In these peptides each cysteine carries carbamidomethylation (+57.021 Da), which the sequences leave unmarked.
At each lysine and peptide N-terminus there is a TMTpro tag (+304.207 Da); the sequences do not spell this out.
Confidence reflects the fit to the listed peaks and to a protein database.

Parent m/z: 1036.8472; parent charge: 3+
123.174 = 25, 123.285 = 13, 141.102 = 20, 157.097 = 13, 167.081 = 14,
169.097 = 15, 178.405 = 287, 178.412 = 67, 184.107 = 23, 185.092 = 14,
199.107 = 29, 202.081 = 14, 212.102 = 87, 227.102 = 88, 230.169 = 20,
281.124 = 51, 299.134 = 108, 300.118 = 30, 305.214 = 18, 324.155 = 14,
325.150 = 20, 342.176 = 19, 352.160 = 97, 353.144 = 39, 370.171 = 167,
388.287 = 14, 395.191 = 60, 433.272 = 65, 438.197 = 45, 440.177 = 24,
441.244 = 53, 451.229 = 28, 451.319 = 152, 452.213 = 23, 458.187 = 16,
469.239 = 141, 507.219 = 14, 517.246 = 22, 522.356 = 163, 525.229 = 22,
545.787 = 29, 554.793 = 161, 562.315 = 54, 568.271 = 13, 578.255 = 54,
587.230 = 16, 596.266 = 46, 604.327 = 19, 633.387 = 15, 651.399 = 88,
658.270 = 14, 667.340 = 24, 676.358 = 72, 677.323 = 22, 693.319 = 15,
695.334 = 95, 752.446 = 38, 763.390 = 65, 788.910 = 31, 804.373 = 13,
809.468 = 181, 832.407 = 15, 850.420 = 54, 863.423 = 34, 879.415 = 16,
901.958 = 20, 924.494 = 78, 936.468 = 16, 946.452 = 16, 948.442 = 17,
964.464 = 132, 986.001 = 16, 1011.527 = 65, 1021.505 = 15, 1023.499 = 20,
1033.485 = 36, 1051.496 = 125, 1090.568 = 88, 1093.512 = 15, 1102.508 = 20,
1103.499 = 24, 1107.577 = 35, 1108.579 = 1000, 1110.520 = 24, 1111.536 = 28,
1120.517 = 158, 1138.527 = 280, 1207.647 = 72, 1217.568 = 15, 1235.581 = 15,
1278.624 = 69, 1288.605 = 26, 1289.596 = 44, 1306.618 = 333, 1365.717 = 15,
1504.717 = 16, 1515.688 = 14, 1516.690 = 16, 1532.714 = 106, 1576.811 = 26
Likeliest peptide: QENSSNSSPAPEPNSAVPSDGTEAK, very high
Modifications: only the fixed ones
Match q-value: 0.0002
Protein: B-cell CLL/lymphoma 7 protein family member A (BCL7A, Q4VC05)
Location: 107-131
Organism: Homo sapiens
Observed mass: 3107.520 Da
Stretches of unproven order: P11-E12, P13-N14, S15-A16
Matched peaks: 141.102 [int(PA-CO)], 157.097 [int(SP-CO)], 167.081 [int(SP-H2O)], 169.097 [int(PA)], 184.107 [int(PN-CO)], 185.092 [int(SP)], 199.107 [int(PE-CO)], 202.081 [int(NS)], 212.102 [int(PN)], 227.102 [int(PE)], 281.124 [int(PNS-H2O)], 299.134 [int(PNS)], 300.118 [int(PSD)], 305.214 [tag ion], 324.155 [int(PEP)], 370.171 [int(PNSA)], 395.191 [int(PAPE)], 433.272 [b1], 438.197 [int(PEPN)], 451.319 [y1], 458.187 [int(PSDGT)], 469.239 [int(PNSAV)], 522.356 [y2], 525.229 [int(PEPNS)], 545.787 [y8-H2O^2+], 554.793 [y8^2+], 562.315 [b2], 587.230 [int(PSDGTE)], 596.266 [int(PEPNSA)], 604.327 [y9^2+], 633.387 [y3-H2O], 651.399 [y3], 676.358 [b3], 752.446 [y4], 763.390 [b4], 788.910 [y13^2+], 809.468 [y5], 832.407 [b5-H2O], 850.420 [b5], 901.958 [y15^2+], 924.494 [y6], 936.468 [a6], 946.452 [b6-H2O], 964.464 [b6], 986.001 [y17^2+], 1011.527 [y7], 1023.499 [a7], 1033.485 [b7-H2O], 1051.496 [b7], 1090.568 [y8-H2O], 1108.579 [y8], 1120.517 [b8-H2O], 1138.527 [b8], 1207.647 [y9], 1217.568 [b9-H2O], 1235.581 [b9], 1278.624 [a10], 1288.605 [b10-H2O], 1289.596 [b10-NH3], 1306.618 [b10], 1365.717 [y11], 1504.717 [a12], 1515.688 [b12-NH3], 1516.690 [b12-NH3 13C], 1532.714 [b12], 1576.811 [y13]

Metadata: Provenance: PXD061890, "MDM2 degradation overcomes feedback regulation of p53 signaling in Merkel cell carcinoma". Species of origin: Homo sapiens. Protein digestion was performed with trypsin. How were the spectra acquired? On Orbitrap Fusion Lumos, using HCD.